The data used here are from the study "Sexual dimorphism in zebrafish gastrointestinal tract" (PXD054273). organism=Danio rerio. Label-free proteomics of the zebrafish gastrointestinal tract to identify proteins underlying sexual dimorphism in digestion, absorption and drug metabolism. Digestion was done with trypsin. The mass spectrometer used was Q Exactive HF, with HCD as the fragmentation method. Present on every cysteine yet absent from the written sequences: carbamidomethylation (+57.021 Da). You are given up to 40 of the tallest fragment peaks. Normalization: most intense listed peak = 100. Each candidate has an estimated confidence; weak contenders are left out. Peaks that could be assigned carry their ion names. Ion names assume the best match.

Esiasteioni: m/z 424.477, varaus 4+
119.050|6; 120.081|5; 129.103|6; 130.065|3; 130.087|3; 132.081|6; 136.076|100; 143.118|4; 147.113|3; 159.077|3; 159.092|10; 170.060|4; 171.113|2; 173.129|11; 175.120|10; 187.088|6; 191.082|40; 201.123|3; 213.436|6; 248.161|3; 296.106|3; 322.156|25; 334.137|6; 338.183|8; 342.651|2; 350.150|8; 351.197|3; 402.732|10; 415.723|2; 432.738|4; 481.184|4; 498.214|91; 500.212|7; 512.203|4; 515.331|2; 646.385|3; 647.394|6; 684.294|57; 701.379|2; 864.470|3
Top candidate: not identified
Precursor neutral mass: 1693.879 Da